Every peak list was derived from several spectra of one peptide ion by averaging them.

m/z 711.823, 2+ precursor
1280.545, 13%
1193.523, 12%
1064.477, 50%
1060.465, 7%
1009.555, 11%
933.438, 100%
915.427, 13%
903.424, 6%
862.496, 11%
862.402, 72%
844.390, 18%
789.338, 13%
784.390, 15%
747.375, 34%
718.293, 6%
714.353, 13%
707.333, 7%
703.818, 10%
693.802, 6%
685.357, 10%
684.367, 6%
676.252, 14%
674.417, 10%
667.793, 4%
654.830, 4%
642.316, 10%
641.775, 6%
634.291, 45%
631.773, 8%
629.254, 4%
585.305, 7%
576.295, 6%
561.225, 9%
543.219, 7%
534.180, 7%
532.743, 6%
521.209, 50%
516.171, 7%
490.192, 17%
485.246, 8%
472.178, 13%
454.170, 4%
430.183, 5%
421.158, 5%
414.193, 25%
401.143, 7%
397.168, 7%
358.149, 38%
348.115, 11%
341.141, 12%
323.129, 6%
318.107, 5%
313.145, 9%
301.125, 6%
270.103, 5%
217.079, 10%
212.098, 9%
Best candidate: AASEMADLLYHAM
Probability correct: 99%
Molecular formula: C61H95N15O20S2
Theoretical neutral mass: 1421.6319 Da
Explained intensity: 71%
Cleavages seen: 9 of 12
Order taken from the database: H11-M13
Assignments: b3-H2O (212.098); SE internal (217.079); YH internal (301.125); MAD internal (318.107); b4-H2O (341.141); SEM internal (348.115); y3 (358.149); b5-H2O (472.178); LYHA internal (485.246); b5 (490.192); y4 (521.209); y9²⁺ (532.743); b6-H2O (543.219); b6 (561.225); y11-H2O²⁺ (631.773); y5 (634.291); b7 (676.252); y6 (747.375); b8 (789.338); y7-H2O (844.390); y7 (862.402); y8-H2O (915.427); y8 (933.438); y9 (1064.477); y10 (1193.523); y11 (1280.545)

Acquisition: Organism: Zea mays. The spectra were recorded with CID fragmentation.